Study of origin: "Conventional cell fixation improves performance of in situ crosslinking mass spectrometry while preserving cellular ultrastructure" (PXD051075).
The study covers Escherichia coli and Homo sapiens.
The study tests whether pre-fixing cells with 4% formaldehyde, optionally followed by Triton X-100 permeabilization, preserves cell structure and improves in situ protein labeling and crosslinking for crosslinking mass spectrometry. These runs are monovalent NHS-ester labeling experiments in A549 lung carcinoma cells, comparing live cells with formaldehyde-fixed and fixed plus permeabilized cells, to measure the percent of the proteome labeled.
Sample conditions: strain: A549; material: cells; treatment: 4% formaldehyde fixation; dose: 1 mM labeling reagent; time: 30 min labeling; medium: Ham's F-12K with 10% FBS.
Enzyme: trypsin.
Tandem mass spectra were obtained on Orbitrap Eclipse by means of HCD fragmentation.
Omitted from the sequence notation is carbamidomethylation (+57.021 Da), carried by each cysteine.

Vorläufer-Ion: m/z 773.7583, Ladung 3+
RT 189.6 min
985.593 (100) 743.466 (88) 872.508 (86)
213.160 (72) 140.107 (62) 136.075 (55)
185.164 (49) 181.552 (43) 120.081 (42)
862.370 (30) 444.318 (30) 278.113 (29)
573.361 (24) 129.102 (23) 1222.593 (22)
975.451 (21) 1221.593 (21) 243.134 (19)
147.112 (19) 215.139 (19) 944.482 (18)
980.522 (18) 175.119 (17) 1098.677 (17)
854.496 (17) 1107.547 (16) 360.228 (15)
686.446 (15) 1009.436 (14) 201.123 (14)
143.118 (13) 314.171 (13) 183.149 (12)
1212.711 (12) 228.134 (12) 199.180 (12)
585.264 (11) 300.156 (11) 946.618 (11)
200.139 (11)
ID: VLFPGNSTQYNILEGLEK[Propionyl]LK [0.90]
Calculated monoisotopic mass: 2318.2522 Da | Precursor error: +0.4 ppm | Share of listed intensity explained: 78% | Cleavages seen: 12 of 19 | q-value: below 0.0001 | Precursor neutral mass: 2318.253 Da
Fragment matches: 120.081 [F immonium]; 129.102 [y1-18]; 136.075 [Y immonium]; 147.112 [y1]; 185.164 [a2]; 200.139 [NI-28 internal]; 213.160 [b2]; 215.139 [LE-28 internal]; 228.134 [NI internal]; 243.134 [LE internal]; 278.113 [YN internal]; 300.156 [LEG internal]; 314.171 [EK[Propionyl] internal]; 360.228 [b3]; 444.318 [y3]; 573.361 [y4]; 585.264 [PGNSTQ internal]; 686.446 [y5]; 743.466 [y6]; 854.496 [y7-18]; 872.508 [y7]; 944.482 [b9]; 980.522 [y17(2+)]; 985.593 [y8]; 1098.677 [y9]; 1107.547 [b10]; 1212.711 [y10]; 1221.593 [b11]; 1222.593 [b11 isotope]